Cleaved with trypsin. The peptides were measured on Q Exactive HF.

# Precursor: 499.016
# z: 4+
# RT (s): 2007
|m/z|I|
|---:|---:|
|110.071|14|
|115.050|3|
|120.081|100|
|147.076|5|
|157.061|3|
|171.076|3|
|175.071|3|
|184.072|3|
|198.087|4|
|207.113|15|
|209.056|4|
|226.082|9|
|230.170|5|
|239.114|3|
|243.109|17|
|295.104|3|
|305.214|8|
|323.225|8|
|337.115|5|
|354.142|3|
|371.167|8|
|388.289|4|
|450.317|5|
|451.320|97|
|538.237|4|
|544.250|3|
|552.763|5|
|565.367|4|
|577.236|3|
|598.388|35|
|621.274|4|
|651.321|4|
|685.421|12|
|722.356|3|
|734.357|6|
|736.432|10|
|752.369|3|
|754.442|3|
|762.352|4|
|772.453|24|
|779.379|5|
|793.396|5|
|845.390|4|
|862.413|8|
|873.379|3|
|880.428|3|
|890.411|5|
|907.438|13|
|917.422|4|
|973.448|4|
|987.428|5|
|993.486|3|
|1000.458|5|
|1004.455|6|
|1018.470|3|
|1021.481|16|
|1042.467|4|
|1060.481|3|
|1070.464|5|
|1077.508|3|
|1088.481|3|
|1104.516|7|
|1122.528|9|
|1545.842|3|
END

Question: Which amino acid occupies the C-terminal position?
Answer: Lysine, symbol K.

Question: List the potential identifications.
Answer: NQQITHANNTVSSFK(+304.21) (confident)

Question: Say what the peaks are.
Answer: 120.081 (imm(F)); 451.320 (y1); 598.388 (y2); 772.453 (y4); 243.109 (b2); 1021.481 (b9); 110.071 (imm(H)); 907.438 (b8); 685.421 (y3); 226.082 (b2-NH3); 1122.528 (b10); 371.167 (b3); 305.214 (tag ion); 1104.516 (b10-H2O); 1004.455 (b9-NH3); 552.763 (b10-H2O++); 793.396 (b7); 890.411 (b8-NH3); 147.076 (int(SS-CO)); 157.061 (int(SS-H2O)); 354.142 (b3-NH3); 722.356 (b6); 239.114 (int(TH)); 175.071 (int(SS)); 993.486 (a9); 754.442 (y4-H2O)